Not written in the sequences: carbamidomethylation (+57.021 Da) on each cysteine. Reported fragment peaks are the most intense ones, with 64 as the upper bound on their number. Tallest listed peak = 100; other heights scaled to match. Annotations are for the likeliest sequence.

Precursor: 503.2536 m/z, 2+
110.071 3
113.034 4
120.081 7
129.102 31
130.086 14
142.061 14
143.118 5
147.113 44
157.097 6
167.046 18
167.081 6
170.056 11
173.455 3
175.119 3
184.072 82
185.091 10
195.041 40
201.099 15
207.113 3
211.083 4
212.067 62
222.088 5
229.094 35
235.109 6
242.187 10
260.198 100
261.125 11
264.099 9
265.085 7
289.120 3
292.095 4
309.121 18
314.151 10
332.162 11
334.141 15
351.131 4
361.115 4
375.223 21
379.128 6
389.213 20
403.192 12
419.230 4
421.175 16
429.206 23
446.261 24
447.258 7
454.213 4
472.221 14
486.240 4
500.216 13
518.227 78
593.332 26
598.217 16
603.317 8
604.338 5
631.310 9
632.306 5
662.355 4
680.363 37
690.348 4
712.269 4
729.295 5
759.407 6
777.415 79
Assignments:
mz,ion
147.113,y1 +K
260.198,y2 +I
375.223,y3 +D
446.261,y4 +A
593.332,y5 +F
680.363,y6 +S
777.415,y7 +P
389.213,y7++
229.094,b2 +NN
129.102,y1-H2O
130.086,y1-NH3
242.187,y2-H2O
662.355,y6-H2O
759.407,y7-H2O
211.083,b2-H2O
212.067,b2-NH3
309.121,b3-NH3
729.295,b7-NH3
201.099,a2
157.097,PS-CO internal
167.081,PS-H2O internal
185.091,PS internal
207.113,SF-CO internal
235.109,SF internal
314.151,PSF-H2O internal
332.162,PSF internal
334.141,FAD internal
421.175,SFAD internal
518.227,PSFAD internal
631.310,PSFADI internal
120.081,imm. F
Top candidate: NNPSFADIK, probability 99%
Chemical formula: C44H68N12O15 | Monoisotopic mass: 1004.4927 Da | Intensity explained: 67% | Bonds covered: 7 of 8 | Species: Fusobacterium nucleatum | Neutral mass: 1004.493 Da | Stretches of unproven order: none

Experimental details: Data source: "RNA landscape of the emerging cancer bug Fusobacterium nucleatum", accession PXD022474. The biological source of the sample is Fusobacterium nucleatum subsp. nucleatum ATCC 23726. The sample: strain: ATCC 23726. Proteins were subjected to digestion with trypsin. Mass spectrometer Orbitrap Fusion, fragmentation HCD.